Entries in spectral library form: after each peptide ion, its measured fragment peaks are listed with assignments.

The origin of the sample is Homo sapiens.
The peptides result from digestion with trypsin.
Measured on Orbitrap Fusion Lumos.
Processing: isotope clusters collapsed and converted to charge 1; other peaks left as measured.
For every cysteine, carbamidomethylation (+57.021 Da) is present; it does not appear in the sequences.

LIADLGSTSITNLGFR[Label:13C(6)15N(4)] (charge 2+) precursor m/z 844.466
115.037 1
120.081 1 immonium F
157.134 3
161.213 1
173.129 2
185.128 4 y1
199.181 11 a2
226.164 6
227.175 11 b2
239.162 4
268.166 8
286.176 9
300.155 5 int. IAD
339.240 2
341.310 1
367.234 5
379.232 2
385.245 2 a4
389.218 3 y3
407.228 2
413.240 8 b4
470.261 1
502.087 2
502.302 2 y4
653.332 11
702.864 2
717.393 8 y6
759.912 2
813.755 1
823.431 3
826.661 2
830.479 4 y7
836.442 1
917.510 13 y8
1018.557 10 y9
1062.210 1
1079.562 2
1080.502 4
1105.588 14 y10
1127.584 1
1147.580 1
1162.610 57 y11
1169.546 2
1275.696 12 y12
1304.652 51
1349.708 2
1390.718 12 y13
1404.711 2
1461.753 23 y14
1464.734 8
1505.783 4
1662.269 1
1688.889 100
Posterior probability: 99%

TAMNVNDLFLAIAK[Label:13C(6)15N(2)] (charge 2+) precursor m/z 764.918
110.072 2
115.037 3
119.197 3
119.754 2
120.837 2
136.076 4
145.097 15 a2
155.127 9 y1
162.879 4
171.498 3
173.092 30 b2
178.254 13
187.144 20
189.156 3
203.972 3
208.154 4 y2-H2O
215.139 11
222.031 4
226.164 15 y2
246.091 14 int. MN
286.176 7
304.133 3 b3
323.135 4
327.803 4
339.249 7 y3
345.158 4 int. MNV
410.285 7 y4
418.176 7 b4
461.295 5
489.823 4
517.245 10 b5
523.370 6 y5
656.394 17
670.438 13 y6
712.935 11
716.439 4
745.793 5
756.413 4
783.525 9 y7
844.505 8
898.548 19 y8
907.617 4
957.582 9
1012.592 100 y9
1028.622 5
1034.227 4
1111.660 39 y10
1115.653 16
1130.562 5
1225.703 55 y11
1241.645 10
1244.705 11
1315.734 21
1356.745 23 y12
Posterior probability: 99%

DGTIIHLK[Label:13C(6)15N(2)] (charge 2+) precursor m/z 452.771
110.071 12 immonium H
120.081 15
129.102 19
130.086 13
136.076 36
137.103 8
137.116 19 y1-H2O
145.097 13
147.113 14
147.988 9
147.997 9
148.005 12
148.014 24
148.024 31
148.044 34
148.054 25
148.063 13
148.072 11
148.080 11
148.089 8
155.127 19 y1
157.134 8
173.055 8 b2
173.128 8
175.119 27
185.128 14
185.165 40
187.144 8
223.108 14
228.098 9
237.123 67
251.150 13
253.118 9
256.093 12 b3-H2O
265.119 11
268.211 20 y2
269.113 8
274.103 19 b3
338.182 62
338.882 28
356.893 53
357.742 10 y6-H2O^2+
364.234 16
369.176 10 b4-H2O
401.213 10
405.270 29 y3
425.211 11
431.766 8
434.871 8
466.751 9
518.354 66 y4
537.287 8
538.298 21
605.312 26
631.439 46 y5
639.346 100
690.405 11
691.405 61
719.384 8
732.487 14 y6
733.370 32
804.492 8
886.524 19
1057.593 12
Posterior probability: 99%

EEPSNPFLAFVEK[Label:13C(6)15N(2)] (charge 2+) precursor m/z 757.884
110.072 6
110.976 2
112.835 2
113.419 2
115.037 9
120.081 5 immonium F
134.166 2
136.076 7
137.116 3 y1-H2O
146.260 3
151.527 3
159.092 4
187.145 4
199.181 5
214.379 3
221.085 10
231.098 8 a2
236.103 3
239.095 12
239.162 7
259.092 4 b2
271.141 4
276.251 4
281.051 7
281.125 15 int. PSN-H2O
284.169 5 y2
295.105 5
299.062 59
299.135 11 int. PSN
339.245 4
341.019 6
344.182 3
355.070 20
359.029 24
415.037 17
429.090 22
474.047 4
503.109 14
530.307 6 y4
601.347 8 y5
714.430 5 y6
856.413 4
861.502 7 y7
928.506 5
929.524 11
958.550 77 y8
1031.619 5
1072.592 9 y9
1159.627 5 y10
1256.678 100 y11
1289.453 5
1299.710 4
Posterior probability: 99%